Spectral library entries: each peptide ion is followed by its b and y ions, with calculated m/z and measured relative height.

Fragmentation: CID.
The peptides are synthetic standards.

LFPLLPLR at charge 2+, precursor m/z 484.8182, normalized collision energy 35
175.12 1 y1
249.67 1 y4(2+)
261.16 84 b2
288.20 1 y2
306.22 1 y5(2+)
354.74 999 y6(2+)
358.21 4 b3
385.26 25 y3
428.28 8 y7(2+)
471.30 10 b4
498.34 17 y4
584.38 17 b5
611.42 6 y5
681.43 1 b6
708.48 218 y6
794.52 1 b7
855.55 1 y7

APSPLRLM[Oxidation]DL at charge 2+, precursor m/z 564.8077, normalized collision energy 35
169.10 39 b2
247.13 99 y2
256.13 158 b3
332.18 10 y5(2+)
353.18 15 b4
368.23 15 b7(2+)
394.16 96 y3
437.25 438 y7(2+)
441.75 188 b8(2+)
466.27 48 b5
480.76 642 y8(2+)
499.26 999 b9(2+)
507.25 182 y4
529.29 800 y9(2+)
622.37 90 b6
663.35 111 y5
735.45 64 b7
776.43 81 y6
873.49 552 y7
882.49 130 b8
960.52 398 y8
997.51 55 b9
1057.57 12 y9

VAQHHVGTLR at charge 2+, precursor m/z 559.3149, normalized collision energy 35
171.11 18 b2
175.12 46 y1
273.17 1 y5(2+)
287.15 4 b5(2+)
288.20 37 y2
299.17 51 b3
341.70 105 y6(2+)
365.19 50 b7(2+)
389.25 80 y3
410.23 536 y7(2+)
415.72 43 b8(2+)
436.23 267 b4
446.27 657 y4
472.26 37 b9(2+)
474.26 202 y8(2+)
509.78 502 y9(2+)
545.34 693 y5
573.29 230 b5
672.36 357 b6
682.40 999 y6
729.38 43 b7
819.46 578 y7
830.43 33 b8
943.51 61 b9
947.52 68 y8
1018.55 5 y9

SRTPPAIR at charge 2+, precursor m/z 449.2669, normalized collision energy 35
175.12 584 y1
221.62 10 b4(2+)
244.14 295 b2
270.15 45 b5(2+)
277.18 178 y5(2+)
288.20 45 y2
305.67 97 b6(2+)
345.19 221 b3
359.24 54 y3
362.21 62 b7(2+)
405.75 140 y7(2+)
442.24 61 b4
456.29 111 y4
539.29 39 b5
553.35 999 y5
610.33 671 b6
654.39 879 y6
723.41 829 b7
810.49 7 y7

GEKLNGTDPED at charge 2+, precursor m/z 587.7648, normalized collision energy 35
187.07 14 b2
263.09 25 y2
300.16 3 b6(2+)
315.17 45 b3
350.68 1 b7(2+)
360.14 887 y3
408.20 2 b8(2+)
428.25 188 b4
456.72 32 b9(2+)
475.17 502 y4
494.73 65 y9(2+)
521.25 512 b10(2+)
542.29 316 b5
559.25 20 y10(2+)
576.21 47 y5
599.31 42 b6
633.24 261 y6
700.36 390 b7
747.28 227 y7
815.39 999 b8
860.36 148 y8
912.44 24 b9
988.46 110 y9
1041.48 42 b10

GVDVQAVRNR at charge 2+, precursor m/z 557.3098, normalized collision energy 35
157.10 1 b2
175.12 20 y1
272.12 102 b3
289.16 28 y2
308.19 9 y5(2+)
371.19 21 b4
372.22 21 y6(2+)
413.23 64 b8(2+)
421.75 999 y7(2+)
445.26 12 y3
470.25 1 b9(2+)
479.26 67 y8(2+)
499.25 8 b5
544.33 14 y4
570.29 14 b6
615.37 24 y5
669.36 15 b7
743.43 15 y6
825.46 49 b8
842.50 8 y7
939.50 46 b9
957.52 47 y8

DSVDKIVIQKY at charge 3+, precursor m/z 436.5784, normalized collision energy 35
182.08 495 y1
203.07 152 b2
273.13 80 b5(2+)
276.16 203 y4(2+)
302.13 39 b3
310.18 80 y2
325.70 237 y5(2+)
329.67 140 b6(2+)
379.21 337 b7(2+)
382.24 83 y6(2+)
417.16 183 b4
435.75 2 b8(2+)
438.23 17 y3
446.29 18 y7(2+)
499.78 29 b9(2+)
503.80 563 y8(2+)
545.26 115 b5
551.32 672 y4
553.33 999 y9(2+)
563.83 362 b10(2+)
596.85 149 y10(2+)
650.39 105 y5
658.34 268 b6
757.41 134 b7
763.47 1 y6
870.49 7 b8
998.55 2 b9
1006.59 2 y8

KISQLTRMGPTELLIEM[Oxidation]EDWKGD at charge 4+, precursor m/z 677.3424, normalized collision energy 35
191.07 10 y2
229.14 2 b4(2+)
242.19 10 b2
253.12 5 y4(2+)
276.51 2 b7(3+)
319.16 168 y3
320.19 28 b8(3+)
329.22 5 b3
336.21 2 b6(2+)
339.20 5 b9(3+)
371.55 5 b10(3+)
375.16 26 y6(2+)
405.23 5 b11(3+)
414.26 9 b7(2+)
448.68 78 y7(2+)
457.28 11 b4
479.78 10 b8(2+)
485.94 67 b13(3+)
505.24 136 y4
508.29 16 b9(2+)
513.20 103 y8(2+)
523.63 65 b14(3+)
556.82 10 b10(2+)
561.33 219 b15(3+)
569.74 69 y9(2+)
570.36 92 b5
604.34 85 b16(3+)
607.34 43 b11(2+)
620.27 202 y5
626.28 39 y10(2+)
653.35 186 b17(3+)
671.86 1 b12(2+)
679.32 1 y17(3+)
682.82 4 y11(2+)
696.37 94 b18(3+)
728.40 434 b13(2+)
734.71 147 b19(3+)
747.35 47 y12(2+)
749.31 150 y6
784.95 999 b14(2+)
793.38 23 y20(3+)
797.87 173 y13(2+)
822.39 37 y21(3+)
827.51 42 b7
839.43 690 b21(3+)
841.49 855 b15(2+)
846.40 11 y14(2+)
896.35 136 y7
906.01 344 b16(2+)
940.43 22 y16(2+)
958.55 28 b8
979.53 185 b17(2+)
1015.57 5 b9
1018.48 1 y17(2+)
1025.39 126 y8
1044.05 33 b18(2+)
1101.56 256 b19(2+)
1112.62 6 b10
1125.54 2 y19(2+)
1138.47 72 y9
1189.57 2 y20(2+)
1194.60 452 b20(2+)
1213.67 1 b11
1251.56 4 y10
1258.65 1 b21(2+)
1289.63 1 y22(2+)
1342.71 1 b12
1364.64 1 y11
1568.88 1 b14
1691.78 1 y14
1748.80 1 y15

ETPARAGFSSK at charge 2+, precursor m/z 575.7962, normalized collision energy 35
231.10 18 b2
234.14 38 y2
278.15 1 b5(2+)
321.18 34 y3
342.18 1 b7(2+)
376.71 4 y7(2+)
412.22 3 y8(2+)
459.23 1 b9(2+)
460.75 999 y9(2+)
468.25 28 y4
502.74 16 b10(2+)
511.27 526 y10(2+)
525.27 45 y5
555.29 35 b5
596.30 34 y6
626.33 18 b6
683.35 14 b7
752.40 17 y7
823.44 32 y8
830.42 55 b8
917.45 51 b9
920.49 274 y9
1004.48 66 b10
1021.54 5 y10

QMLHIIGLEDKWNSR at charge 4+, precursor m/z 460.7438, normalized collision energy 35
175.12 21 y1
255.63 4 b4(2+)
260.11 11 b2
262.15 10 y2
269.14 1 y6(3+)
281.64 21 y4(2+)
312.15 13 y7(3+)
312.17 13 b5(2+)
345.69 68 y5(2+)
349.85 19 y8(3+)
368.71 38 b6(2+)
368.85 38 y9(3+)
373.19 4 b3
376.19 37 y3
397.22 6 b7(2+)
403.20 268 y6(2+)
406.55 57 y10(3+)
467.72 59 y7(2+)
488.93 3 b12(3+)
510.25 90 b4
518.29 16 b9(2+)
524.26 51 y8(2+)
526.94 2 b13(3+)
527.62 149 y13(3+)
552.78 999 y9(2+)
555.95 3 b14(3+)
562.27 75 y4
571.30 19 y14(3+)
575.80 9 b10(2+)
609.32 347 y10(2+)
623.33 12 b5
639.85 3 b11(2+)
665.86 26 y11(2+)
690.37 8 y5
732.89 2 b12(2+)
734.39 1 y12(2+)
736.42 3 b6
789.91 1 b13(2+)
793.44 2 b7
805.40 4 y6
833.42 1 b14(2+)
856.45 1 y14(2+)
906.52 1 b8
934.44 2 y7
1035.57 1 b9
1047.52 1 y8
1104.54 1 y9
1150.59 1 b10

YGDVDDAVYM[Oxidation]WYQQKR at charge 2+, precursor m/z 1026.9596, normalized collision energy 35
303.21 26 y2
336.12 80 b3
431.27 133 y3
435.19 44 b4
550.21 173 b5
559.33 211 y4
609.79 51 y8(2+)
659.32 24 y9(2+)
665.24 209 b6
694.84 104 y10(2+)
722.39 454 y5
736.28 140 b7
752.36 478 y11(2+)
809.87 121 y12(2+)
835.35 205 b8
859.40 789 y13(2+)
908.47 628 y6
916.92 267 y14(2+)
939.90 7 b15(2+)
945.43 66 y15(2+)
998.41 121 b9
1055.51 362 y7
1145.45 43 b10
1218.57 999 y8
1317.64 320 y9
1331.52 53 b11
1388.68 603 y10
1494.59 60 b12
1503.70 196 y11
1618.73 75 y12
1622.65 43 b13
1717.80 3 y13
1750.71 55 b14
1832.83 5 y14
1878.80 74 b15